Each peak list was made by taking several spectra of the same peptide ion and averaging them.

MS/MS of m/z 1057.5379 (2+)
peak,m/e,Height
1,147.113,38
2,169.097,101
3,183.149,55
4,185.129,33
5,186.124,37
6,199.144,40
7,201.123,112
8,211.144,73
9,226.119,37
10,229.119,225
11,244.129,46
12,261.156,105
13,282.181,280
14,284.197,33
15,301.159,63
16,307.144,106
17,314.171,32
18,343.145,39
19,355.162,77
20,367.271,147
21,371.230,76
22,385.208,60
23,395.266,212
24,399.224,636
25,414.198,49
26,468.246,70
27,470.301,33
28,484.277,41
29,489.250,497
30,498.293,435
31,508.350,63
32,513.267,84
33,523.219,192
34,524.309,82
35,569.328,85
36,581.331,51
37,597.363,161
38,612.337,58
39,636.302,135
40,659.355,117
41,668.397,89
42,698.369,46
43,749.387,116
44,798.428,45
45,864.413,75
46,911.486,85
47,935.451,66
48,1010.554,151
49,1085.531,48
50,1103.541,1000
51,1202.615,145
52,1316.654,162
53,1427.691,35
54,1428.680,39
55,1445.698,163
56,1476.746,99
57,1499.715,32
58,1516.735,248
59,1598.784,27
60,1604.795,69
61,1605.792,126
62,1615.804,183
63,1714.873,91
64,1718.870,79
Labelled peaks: 147.11 [y(1)], 169.10 [internal PA], 185.13 [internal IA], 199.14 [internal VV], 201.12 [a(2)], 229.12 [b(2)], 284.20 [internal IAV], 307.14 [y(2)], 355.16 [internal PAAD], 371.23 [a(4)], 399.22 [b(4)], 468.25 [internal PAADI], 470.30 [a(5)], 498.29 [b(5)], 523.22 [y(4)], 581.33 [internal PAADIL], 597.36 [b(6)], 636.30 [y(5)], 668.40 [b(7)], 749.39 [y(6)], 864.41 [y(7)], 935.45 [y(8)], 1085.53 [y(10)-H2O], 1103.54 [y(10)], 1202.62 [y(11)], 1428.68 [y(13)-H2O], 1499.72 [y(14)-H2O], 1598.78 [y(15)-H2O]
Peptide: DIAVVVAEN(+0.98)VPAADILSEC(+57.02)K
Confidence: 99%
Next best: none in contention
Modifications: deamidation on N9 and carbamidomethylation on C19 | Chemical formula: C91H152N22O33S | Calculated monoisotopic mass: 2113.0613 Da | Cleavages seen: 14 of 19 | Taxon: Escherichia coli | Order not shown by the fragments: D1-I2, A3-V4, E8-N9, P11-A12, S17-E18

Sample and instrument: Species of origin: Escherichia coli. The peptide ions were fragmented by HCD.